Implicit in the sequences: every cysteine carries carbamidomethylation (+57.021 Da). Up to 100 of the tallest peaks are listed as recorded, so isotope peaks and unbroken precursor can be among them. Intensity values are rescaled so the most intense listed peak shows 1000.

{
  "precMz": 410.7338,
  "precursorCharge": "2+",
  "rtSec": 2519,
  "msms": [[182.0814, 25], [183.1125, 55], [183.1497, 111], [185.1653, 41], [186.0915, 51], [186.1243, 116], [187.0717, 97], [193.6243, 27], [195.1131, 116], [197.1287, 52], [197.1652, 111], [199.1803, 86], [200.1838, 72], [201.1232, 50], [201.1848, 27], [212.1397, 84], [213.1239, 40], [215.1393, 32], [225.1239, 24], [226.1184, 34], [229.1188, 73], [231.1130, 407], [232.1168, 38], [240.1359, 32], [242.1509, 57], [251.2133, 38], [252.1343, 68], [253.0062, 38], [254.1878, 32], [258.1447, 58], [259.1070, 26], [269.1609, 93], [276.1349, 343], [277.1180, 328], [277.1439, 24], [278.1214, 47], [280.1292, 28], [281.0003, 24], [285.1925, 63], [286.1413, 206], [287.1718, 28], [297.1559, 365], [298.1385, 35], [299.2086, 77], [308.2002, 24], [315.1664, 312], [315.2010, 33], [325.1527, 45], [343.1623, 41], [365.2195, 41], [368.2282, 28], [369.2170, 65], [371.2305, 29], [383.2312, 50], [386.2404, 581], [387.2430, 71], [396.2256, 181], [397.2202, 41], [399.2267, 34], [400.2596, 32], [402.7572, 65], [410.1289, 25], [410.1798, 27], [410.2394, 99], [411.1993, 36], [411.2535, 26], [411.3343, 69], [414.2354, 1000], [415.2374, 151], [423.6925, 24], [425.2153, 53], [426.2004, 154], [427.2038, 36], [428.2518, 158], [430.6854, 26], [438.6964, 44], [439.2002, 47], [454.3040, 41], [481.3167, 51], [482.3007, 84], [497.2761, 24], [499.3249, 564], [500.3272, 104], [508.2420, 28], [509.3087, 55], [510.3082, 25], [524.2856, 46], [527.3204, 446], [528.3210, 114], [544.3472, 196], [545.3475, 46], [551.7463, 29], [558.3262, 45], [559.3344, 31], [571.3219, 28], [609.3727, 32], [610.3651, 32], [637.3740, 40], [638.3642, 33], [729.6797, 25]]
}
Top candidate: KGQ[Deamidated]VIQF [95%]
Molecular formula: C38H61N9O11; Monoisotopic mass: 819.4491 Da; Share of listed intensity explained: 54%; Bonds covered: 4 of 6
Fragment ions: b2 (186.1243); y2-H2O (276.1349); y2-NH3 (277.1180); y2-NH3 13C (278.1214); internal GQ[Deamidated]V (286.1413); a3 (287.1718); b3-H2O (297.1559); b3-NH3 (298.1385); b3 (315.1664); a4 (386.2404); a4 13C (387.2430); b4-H2O (396.2256); internal GQ[Deamidated]VI (399.2267); b4 (414.2354); b4 13C (415.2374); a5 (499.3249); a5 13C (500.3272); b5-H2O (509.3087); b5-H2O 13C (510.3082); b5 (527.3204); b5 13C (528.3210); b6-H2O (637.3740)

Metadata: Peptides were produced with trypsin as the protease. Mass spectrometer: Q Exactive. Fragmentation method: HCD.